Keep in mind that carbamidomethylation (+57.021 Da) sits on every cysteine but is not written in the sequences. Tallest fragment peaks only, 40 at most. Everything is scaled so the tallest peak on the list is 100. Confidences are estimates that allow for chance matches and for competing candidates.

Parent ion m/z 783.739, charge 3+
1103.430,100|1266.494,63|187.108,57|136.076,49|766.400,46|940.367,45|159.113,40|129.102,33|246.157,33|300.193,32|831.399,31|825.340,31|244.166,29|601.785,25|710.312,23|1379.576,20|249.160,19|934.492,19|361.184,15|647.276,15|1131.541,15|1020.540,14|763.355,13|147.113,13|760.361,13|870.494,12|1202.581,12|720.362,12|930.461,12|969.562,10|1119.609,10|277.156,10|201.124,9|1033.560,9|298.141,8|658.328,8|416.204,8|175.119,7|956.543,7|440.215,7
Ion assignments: no ion series assigned
Best candidate: no peptide assigned
Neutral mass: 2348.195 Da

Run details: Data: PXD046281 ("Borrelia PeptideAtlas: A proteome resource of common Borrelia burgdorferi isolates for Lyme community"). Sample source (organism): Borreliella burgdorferi. Recorded for this sample: run type: fraction series; strain: B31-5A4; extract: total proteome, high pH reversed-phase fractionation; fraction: fraction 9.